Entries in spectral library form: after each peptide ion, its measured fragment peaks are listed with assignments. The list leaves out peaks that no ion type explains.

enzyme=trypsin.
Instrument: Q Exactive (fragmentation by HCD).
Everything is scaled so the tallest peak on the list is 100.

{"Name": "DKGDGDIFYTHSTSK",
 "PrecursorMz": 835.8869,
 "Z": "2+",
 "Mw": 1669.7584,
 "mz": [120.081,129.102,130.086,136.076,147.113,216.134,225.098,226.118,227.103,234.145,239.114,244.129,283.140,284.124,301.150,308.135,326.145,335.192,345.104,398.167,404.214,416.177,422.224,455.188,473.199,541.273,559.284,570.216,588.226,642.320,659.786,660.331,668.793,673.315,683.300,701.309,710.311,714.325,719.316,753.831,769.370,769.867,778.372,805.383,820.379,823.394,826.881,827.381,848.379,952.452,970.463,983.447,1011.441,1065.546,1083.547,1094.470,1112.488,1198.576,1221.554,1231.544,1249.549,1255.596,1336.585,1370.621,1409.629,1427.644,1437.631],
 "intensity": [3,100,5,3,12,6,5,64,9,21,6,29,10,3,15,4,4,22,8,3,4,33,41,4,10,9,35,10,30,5,3,34,4,7,4,16,4,11,5,4,3,5,19,7,3,32,17,22,7,6,49,3,6,3,26,5,6,8,5,3,8,26,5,13,8,52,3],
 "ann": ["F immonium","y1-H2O","y1-NH3","Y immonium","y1","a2","int HS","b2-H2O","b2-NH3","y2","int TH","b2","b3-H2O","b3-NH3","b3","int THS-H2O","int THS","y3","int GDGD","b4-H2O","y4-H2O","b4","y4","b5-H2O","b5","y5-H2O","y5","b6-H2O","b6","y6-H2O","b12-H2O 2+","y6","b12 2+","a7","b7-H2O","b7","b13-H2O 2+","y13 2+","b13 2+","b14-H2O 2+","y14-H2O 2+","y14-H2O 2+ iso1","y14 2+","y7-H2O","a8","y7","parent-H2O 2+","parent-NH3 2+","b8","y8-H2O","y8","a9","b9","y9-H2O","y9","b10-H2O","b10","y10","a11","b11-H2O","b11","y11","b12","y12","y13-H2O","y13","b13"]}
Confidence in the match: confident

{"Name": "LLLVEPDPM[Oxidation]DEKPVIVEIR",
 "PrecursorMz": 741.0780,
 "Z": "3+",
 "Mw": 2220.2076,
 "mz": [169.134,175.119,185.092,185.165,197.128,199.181,201.123,213.087,213.160,215.139,227.175,229.118,243.134,245.095,288.203,326.171,326.244,340.260,342.202,360.122,411.333,417.246,439.328,455.287,457.176,489.166,516.314,572.202,617.260,629.398,689.390,701.244,712.385,721.390,778.901,795.431,795.931,825.519,827.430,859.952,882.946,891.951,909.486,941.485,953.614,966.033,998.028,1082.657,1197.684,1377.776,1441.774],
 "intensity": [12,16,3,27,9,76,10,8,20,5,100,15,4,7,27,9,4,31,12,10,4,6,4,6,3,6,9,4,6,8,33,3,4,80,4,12,14,54,42,3,18,7,3,7,11,3,5,14,9,5,5],
 "ann": ["int PV-CO","y1","int PD-CO","int LV-CO","int PV","a2","int VE-CO","int PD","int LV","int EI-CO","b2","int VE","int EI","int PM[Oxidation]","y2","int VEP","int LLV","b3","int LVE","int DPM[Oxidation]","a4","y3","b4","int LLVE","int PDPM[Oxidation]","int PM[Oxidation]DE","y4","int PDPM[Oxidation]D","int PM[Oxidation]DEK","y5","y12-CH4SO 2+","int PDPM[Oxidation]DE","y12-H2O 2+","y12 2+","y13 2+","y14-CH4SO 2+","y14-CH4SO 2+ iso1","y7","y14 2+","y15-CH4SO 2+","y15-H2O 2+","y15 2+","y16-CH4SO 2+","y16 2+","y8","y17-CH4SO 2+","y17 2+","y9","y10","y12-CH4SO","y12"]}
Confidence in the match: confident

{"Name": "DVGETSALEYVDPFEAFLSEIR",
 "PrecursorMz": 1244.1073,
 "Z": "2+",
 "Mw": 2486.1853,
 "mz": [175.119,185.092,185.128,187.071,187.108,213.087,215.103,231.098,242.113,243.134,260.124,270.108,271.176,272.124,272.160,286.139,288.119,288.203,314.171,373.172,373.209,374.171,375.152,378.166,383.156,387.188,401.166,401.204,406.198,417.247,445.208,484.204,502.215,504.277,571.239,589.244,617.361,642.273,660.283,755.356,764.432,773.368,835.468,884.403,902.408,964.513,1047.468,1065.469,1111.582,1190.618,1191.610,1208.632,1323.659,1422.729,1585.792,1586.793,1696.833,1697.823,1714.833,1827.917,1898.962,1985.991,2087.035,2088.035],
 "intensity": [8,1,1,6,7,3,7,3,3,3,3,6,1,4,2,3,10,14,1,3,2,4,1,1,1,5,6,2,2,4,2,4,5,12,4,4,7,10,7,7,7,7,14,4,7,3,3,4,2,3,3,100,41,25,30,33,4,5,27,20,7,6,2,4],
 "ann": ["y1","int DP-CO","int AL","int GE","a2","int DP","b2","int ET","int TSA-H2O","int LE","int TSA","int GET-H2O","y2-NH3","b3","int SAL","int VGE","int GET","y2","int ALE","a4","int TSAL","int PFE","int GETS","int YVD","b4-H2O","int VGET","b4","int SALE","int LEY","y3","int PFEA","b5-H2O","b5","y4","b6-H2O","b6","y5","b7-H2O","b7","b8-H2O","y6","b8","y7","b9-H2O","b9","y8","b10-H2O","b10","y9","y10-H2O","y10-NH3","y10","y11","y12","y13","y13 iso1","y14-H2O","y14-H2O iso1","y14","y15","y16","y17","y18","y18 iso1"]}
Confidence in the match: confident